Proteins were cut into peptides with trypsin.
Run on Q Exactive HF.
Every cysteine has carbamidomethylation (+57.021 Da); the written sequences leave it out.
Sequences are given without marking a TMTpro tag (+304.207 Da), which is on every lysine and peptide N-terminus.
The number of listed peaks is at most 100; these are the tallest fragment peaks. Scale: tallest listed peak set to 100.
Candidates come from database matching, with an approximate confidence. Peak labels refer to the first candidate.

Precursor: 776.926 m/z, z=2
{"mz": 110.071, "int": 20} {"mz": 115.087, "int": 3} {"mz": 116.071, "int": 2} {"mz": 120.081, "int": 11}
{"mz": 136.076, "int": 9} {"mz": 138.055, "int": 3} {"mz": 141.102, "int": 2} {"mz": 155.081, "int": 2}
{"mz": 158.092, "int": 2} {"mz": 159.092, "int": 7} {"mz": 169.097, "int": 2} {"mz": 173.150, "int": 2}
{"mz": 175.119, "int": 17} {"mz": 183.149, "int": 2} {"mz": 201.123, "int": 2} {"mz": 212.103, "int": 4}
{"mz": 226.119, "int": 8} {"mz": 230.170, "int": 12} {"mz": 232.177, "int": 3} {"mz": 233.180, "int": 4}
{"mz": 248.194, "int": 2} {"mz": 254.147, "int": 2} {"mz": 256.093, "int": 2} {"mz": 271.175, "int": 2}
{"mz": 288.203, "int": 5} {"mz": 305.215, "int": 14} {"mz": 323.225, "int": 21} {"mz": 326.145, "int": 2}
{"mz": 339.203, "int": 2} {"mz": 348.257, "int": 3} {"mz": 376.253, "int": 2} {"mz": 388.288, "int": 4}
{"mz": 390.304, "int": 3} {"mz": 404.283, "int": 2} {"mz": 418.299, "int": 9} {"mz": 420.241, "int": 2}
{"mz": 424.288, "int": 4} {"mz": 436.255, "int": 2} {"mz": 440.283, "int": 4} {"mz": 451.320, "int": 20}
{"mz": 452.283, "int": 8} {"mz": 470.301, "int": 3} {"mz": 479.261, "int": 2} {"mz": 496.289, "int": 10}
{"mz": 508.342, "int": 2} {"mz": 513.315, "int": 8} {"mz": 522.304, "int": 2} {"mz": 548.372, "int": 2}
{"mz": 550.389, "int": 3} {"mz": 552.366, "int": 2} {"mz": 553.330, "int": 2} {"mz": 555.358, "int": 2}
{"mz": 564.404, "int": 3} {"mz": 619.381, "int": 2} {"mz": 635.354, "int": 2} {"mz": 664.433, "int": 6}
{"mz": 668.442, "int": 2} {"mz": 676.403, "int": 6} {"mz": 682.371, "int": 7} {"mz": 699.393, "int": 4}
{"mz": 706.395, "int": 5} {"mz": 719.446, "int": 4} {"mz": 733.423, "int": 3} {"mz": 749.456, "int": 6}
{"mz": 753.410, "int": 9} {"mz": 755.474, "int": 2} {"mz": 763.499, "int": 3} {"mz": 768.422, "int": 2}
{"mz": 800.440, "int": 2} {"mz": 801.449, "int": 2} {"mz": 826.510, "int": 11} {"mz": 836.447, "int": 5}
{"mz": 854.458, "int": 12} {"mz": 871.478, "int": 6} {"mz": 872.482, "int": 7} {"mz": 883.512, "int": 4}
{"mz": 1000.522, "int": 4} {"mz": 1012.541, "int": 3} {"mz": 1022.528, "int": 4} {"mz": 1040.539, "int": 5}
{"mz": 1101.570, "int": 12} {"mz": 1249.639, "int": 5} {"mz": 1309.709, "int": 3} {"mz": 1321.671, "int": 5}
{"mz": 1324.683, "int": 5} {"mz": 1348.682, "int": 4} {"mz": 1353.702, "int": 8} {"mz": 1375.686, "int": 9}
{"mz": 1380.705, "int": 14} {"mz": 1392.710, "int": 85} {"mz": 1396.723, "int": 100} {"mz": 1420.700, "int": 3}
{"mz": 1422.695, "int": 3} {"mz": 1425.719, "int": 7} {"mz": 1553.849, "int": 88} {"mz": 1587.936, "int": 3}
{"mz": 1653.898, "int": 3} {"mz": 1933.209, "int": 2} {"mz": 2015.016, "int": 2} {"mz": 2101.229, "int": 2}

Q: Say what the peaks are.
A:
y1 +R	175.119
y2 +I	288.203
y4 +PQ	513.315
y5 +W	699.393
y6 +T	800.440
y7 +A	871.478
y8 +E	1000.522
y9 +T	1101.570
b1 +F	452.283
b2 +T	553.330
b3 +E	682.371
b4 +A	753.410
b5 +T	854.458
b6 +W	1040.539
y1-NH3	158.092
y2-NH3	271.175
y4-NH3	496.289
b5-H2O	836.447
b6-H2O	1022.528
a1	424.288
a6	1012.541
Imm-F	120.081
Imm-W	159.092
whole tag	305.215
y6 iso1	801.449

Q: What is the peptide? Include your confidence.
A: FTEATWPQIR
How sure: high

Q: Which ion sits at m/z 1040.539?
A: At m/z 1040.539: b6, corresponding to the first 6 residues (FTEATW), charge 1+.